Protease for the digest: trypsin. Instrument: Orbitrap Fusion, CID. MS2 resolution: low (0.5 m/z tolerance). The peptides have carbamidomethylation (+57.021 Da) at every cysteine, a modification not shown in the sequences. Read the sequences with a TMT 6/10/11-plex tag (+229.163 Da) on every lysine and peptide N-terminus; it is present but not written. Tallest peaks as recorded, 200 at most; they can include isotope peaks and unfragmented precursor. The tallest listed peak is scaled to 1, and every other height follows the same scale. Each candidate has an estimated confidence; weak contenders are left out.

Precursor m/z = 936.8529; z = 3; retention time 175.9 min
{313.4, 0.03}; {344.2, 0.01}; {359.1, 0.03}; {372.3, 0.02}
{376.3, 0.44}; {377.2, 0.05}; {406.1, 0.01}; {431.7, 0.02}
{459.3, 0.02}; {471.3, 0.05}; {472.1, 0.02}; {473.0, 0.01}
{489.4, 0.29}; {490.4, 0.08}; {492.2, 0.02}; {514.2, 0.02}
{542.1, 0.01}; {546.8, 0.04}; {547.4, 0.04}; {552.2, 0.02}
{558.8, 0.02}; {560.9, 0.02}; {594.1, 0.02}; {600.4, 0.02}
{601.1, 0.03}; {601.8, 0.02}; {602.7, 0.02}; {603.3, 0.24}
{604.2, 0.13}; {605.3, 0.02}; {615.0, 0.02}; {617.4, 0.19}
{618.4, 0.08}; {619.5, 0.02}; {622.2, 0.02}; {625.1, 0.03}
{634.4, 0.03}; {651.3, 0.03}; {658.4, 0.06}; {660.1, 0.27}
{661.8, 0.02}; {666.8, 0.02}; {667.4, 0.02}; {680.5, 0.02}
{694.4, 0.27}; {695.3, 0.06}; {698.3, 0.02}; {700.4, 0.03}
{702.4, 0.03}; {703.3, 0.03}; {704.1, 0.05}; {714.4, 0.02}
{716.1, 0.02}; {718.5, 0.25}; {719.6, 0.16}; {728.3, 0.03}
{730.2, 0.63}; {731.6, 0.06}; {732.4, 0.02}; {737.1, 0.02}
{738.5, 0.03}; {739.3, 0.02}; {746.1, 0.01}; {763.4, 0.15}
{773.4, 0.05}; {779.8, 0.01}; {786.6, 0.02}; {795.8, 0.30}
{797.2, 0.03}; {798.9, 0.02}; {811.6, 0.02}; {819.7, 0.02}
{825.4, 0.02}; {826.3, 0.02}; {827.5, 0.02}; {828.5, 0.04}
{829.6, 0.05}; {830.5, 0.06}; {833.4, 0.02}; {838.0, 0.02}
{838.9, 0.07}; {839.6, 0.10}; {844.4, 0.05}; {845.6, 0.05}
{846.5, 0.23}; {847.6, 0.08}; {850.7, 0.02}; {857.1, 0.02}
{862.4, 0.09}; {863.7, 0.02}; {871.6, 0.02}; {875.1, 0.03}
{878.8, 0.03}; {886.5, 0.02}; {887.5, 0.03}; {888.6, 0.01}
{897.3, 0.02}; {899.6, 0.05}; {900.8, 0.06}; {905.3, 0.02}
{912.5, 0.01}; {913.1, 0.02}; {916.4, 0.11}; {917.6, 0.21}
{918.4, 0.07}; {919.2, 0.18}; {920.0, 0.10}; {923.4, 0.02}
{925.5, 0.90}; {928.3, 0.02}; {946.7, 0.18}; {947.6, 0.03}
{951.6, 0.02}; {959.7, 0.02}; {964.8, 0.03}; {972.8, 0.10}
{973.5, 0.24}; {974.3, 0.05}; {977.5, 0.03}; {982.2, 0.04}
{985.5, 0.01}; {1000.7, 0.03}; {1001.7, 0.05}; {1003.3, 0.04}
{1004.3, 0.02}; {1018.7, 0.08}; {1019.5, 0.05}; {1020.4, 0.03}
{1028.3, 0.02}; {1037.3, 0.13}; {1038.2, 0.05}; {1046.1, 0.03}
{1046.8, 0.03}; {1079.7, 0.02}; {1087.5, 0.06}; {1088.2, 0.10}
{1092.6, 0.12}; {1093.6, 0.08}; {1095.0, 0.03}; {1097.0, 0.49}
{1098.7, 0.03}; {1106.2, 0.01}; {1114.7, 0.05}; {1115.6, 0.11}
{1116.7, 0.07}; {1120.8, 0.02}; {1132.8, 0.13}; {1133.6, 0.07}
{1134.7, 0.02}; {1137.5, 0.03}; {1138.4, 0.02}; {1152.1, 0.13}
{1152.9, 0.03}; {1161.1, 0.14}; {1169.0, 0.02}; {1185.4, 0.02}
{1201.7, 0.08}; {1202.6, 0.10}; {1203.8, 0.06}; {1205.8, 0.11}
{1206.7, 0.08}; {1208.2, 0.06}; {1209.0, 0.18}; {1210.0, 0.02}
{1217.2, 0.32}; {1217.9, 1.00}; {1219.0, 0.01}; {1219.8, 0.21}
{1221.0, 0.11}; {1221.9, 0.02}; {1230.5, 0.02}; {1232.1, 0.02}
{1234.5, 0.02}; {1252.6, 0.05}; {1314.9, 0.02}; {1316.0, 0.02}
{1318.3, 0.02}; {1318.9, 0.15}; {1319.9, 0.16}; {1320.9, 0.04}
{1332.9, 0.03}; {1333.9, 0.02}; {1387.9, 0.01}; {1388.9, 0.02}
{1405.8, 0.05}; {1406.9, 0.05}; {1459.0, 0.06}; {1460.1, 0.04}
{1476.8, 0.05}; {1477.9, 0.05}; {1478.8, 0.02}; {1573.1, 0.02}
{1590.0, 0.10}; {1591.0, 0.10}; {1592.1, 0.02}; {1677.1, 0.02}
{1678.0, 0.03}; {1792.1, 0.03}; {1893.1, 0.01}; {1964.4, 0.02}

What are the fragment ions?
y1 = 376.3, y2 = 489.4, y3 = 617.4, y4 = 718.5, y5 = 846.5, y6 = 917.6, y7 = 1018.7, y8 = 1132.8, y10 = 1332.9, y11^2 = 702.4, y15^2 = 916.4, y18^2 = 1088.2, b2 = 372.3, b4 = 634.4, b5 = 763.4, b6 = 862.4, b7 = 977.5, b8 = 1092.6, b9^2 = 603.3, b10^2 = 660.1, b11 = 1405.8, b12 = 1476.8, b13^2 = 795.8, b16^2 = 946.7, b18^2 = 1046.1, b19^2 = 1097.0, b21^2 = 1217.2, y3-17 = 600.4, y4-18 = 700.4, y6-18 = 899.6, y8-18 = 1114.7, y8-17 = 1115.6, y9-18 = 1201.7, y9-17 = 1202.6, b12-18^2 = 730.2, b18-18^2 = 1037.3, b20-18^2 or b20-17^2 = 1152.1, y1 iso1 = 377.2, y2 iso1 = 490.4, y3 iso1 = 618.4, y5 iso1 = 847.6, y6 iso1 = 918.4, y7 iso1 = 1019.5, b8 iso1 = 1093.6, y8-17 iso1 = 1116.7, y8 iso1 = 1133.6, y9-17 iso1 = 1203.8, y10 iso1 = 1333.9, b11 iso1 = 1406.9, b12 iso1 = 1477.9

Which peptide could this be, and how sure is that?
#1 AAVYEVDDLLSALSNTAQTQLK	high, 99%